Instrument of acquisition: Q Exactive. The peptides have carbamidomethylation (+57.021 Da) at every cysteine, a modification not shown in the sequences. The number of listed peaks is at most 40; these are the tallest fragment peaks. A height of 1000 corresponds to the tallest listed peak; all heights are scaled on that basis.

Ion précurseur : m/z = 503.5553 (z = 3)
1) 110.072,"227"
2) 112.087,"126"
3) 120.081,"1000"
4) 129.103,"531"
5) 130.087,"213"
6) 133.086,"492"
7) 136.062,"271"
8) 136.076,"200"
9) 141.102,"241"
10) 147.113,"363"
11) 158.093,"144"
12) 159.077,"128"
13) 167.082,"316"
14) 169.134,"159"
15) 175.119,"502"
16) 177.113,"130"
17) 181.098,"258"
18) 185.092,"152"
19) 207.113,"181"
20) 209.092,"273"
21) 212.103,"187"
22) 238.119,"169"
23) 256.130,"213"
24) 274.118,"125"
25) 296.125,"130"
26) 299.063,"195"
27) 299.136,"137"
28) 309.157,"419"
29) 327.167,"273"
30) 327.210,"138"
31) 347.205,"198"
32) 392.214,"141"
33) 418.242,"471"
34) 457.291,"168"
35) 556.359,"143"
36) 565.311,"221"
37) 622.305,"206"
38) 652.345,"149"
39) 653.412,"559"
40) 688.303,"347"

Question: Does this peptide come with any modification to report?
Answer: Yes, list phosphorylation on S5.

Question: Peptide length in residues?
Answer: Number of residues: 13.

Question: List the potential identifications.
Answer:
#1 FRAES[Phospho]DASFATAR, 95%

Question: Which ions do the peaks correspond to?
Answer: y1 175.119; y3 347.205; y4 418.242; y5 565.311; y6 652.345; y1-NH3 158.093; b6-H3PO4 688.303; immonium R-NH3 112.087; immonium F 120.081

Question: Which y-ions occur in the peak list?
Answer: y1, y3, y4, y5 and y6.

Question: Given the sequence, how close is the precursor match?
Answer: The theoretical m/z is 503.5558, which gives an error of -1.1 ppm.

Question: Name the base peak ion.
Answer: The ion immonium F gives the peak at m/z 120.081; it corresponds to the immonium ion of phenylalanine.